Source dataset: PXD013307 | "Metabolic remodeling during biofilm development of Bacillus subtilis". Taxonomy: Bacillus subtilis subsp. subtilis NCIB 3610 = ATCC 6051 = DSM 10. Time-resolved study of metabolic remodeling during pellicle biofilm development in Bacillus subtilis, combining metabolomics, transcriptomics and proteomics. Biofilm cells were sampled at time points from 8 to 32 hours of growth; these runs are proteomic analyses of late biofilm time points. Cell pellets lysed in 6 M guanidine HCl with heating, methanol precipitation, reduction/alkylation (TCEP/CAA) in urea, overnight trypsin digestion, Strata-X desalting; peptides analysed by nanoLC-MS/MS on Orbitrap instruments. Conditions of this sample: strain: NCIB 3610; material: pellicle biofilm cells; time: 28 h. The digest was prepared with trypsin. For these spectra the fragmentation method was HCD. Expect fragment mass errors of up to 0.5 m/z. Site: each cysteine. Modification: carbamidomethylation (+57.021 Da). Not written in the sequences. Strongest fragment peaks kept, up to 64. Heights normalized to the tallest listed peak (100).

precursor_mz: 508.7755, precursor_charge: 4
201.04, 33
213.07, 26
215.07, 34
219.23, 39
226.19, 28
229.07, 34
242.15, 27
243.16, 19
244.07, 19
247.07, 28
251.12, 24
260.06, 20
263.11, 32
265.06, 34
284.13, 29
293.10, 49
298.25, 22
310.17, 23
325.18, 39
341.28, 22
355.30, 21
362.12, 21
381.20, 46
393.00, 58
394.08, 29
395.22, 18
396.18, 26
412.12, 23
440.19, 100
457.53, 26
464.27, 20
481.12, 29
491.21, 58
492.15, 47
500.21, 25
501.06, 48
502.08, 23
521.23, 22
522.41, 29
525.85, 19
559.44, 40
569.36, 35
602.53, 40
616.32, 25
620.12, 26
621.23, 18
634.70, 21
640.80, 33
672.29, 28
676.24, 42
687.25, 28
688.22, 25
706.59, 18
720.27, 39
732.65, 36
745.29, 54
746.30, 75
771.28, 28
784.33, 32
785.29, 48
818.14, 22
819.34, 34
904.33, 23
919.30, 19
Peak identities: y5 (501.06); y5 2+ (251.12); y6 +D (616.32); y7 +A (687.25); y8 +P (784.33); y10 2+ +EK (521.23); y13 2+ +HGD (676.24); y14 2+ +L (732.65); b2 +LD (229.07); b5 +VIQ (569.36); b7 +LH (819.34); y4-H2O (412.12); b3-H2O (310.17); a2 (201.04)
Top candidate: LDVIQLHGDEKPADAAALR
Match confidence: firm, 99%
Mods: none
Molecular formula: C88H146N26O29
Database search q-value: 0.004